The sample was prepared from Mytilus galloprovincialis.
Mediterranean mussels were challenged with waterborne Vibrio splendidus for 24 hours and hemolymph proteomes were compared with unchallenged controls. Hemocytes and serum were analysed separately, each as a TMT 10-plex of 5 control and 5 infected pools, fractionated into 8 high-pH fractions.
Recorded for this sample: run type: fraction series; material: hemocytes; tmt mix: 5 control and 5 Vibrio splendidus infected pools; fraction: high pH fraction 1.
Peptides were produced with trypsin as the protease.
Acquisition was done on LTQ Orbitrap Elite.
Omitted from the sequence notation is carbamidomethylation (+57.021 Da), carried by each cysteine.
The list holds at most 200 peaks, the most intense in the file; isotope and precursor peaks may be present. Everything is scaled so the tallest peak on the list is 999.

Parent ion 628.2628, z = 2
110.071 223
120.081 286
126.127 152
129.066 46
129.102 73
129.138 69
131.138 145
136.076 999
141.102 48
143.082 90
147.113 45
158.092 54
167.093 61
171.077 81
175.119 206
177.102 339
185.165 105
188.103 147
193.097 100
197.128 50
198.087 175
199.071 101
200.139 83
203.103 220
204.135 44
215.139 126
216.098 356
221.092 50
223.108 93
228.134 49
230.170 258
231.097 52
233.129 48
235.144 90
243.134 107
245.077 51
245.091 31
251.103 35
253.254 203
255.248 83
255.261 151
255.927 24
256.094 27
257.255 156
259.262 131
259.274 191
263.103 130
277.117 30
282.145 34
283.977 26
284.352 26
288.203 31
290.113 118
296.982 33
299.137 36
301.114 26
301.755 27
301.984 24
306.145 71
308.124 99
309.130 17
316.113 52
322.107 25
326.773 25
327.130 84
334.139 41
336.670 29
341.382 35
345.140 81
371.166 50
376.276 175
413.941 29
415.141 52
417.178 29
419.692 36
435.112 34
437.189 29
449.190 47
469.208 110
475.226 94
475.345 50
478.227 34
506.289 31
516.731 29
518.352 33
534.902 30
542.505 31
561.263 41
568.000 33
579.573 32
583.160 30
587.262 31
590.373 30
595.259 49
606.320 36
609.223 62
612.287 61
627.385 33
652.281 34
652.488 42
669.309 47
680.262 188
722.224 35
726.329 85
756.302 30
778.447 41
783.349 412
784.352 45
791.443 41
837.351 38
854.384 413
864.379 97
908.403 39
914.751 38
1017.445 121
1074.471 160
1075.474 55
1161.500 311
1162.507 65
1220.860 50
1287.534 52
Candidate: FDEAIACCNR, probability 0.90
Modified residues: only the fixed ones
Elemental formula: C50H78N16O18S2
Monoisotopic mass: 1254.5121 Da
Precursor error: -0.9 ppm
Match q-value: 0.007
Observed mass: 1254.511 Da
Order not shown by the fragments: F1-D2, A4-I5, C8-N9
Ion assignments:
  175.119 y1
  449.190 y3
  609.223 y4
  680.262 y5
  864.379 y7
  263.103 b2
  158.092 y1-NH3
  245.091 b2-H2O
  120.081 imm(F)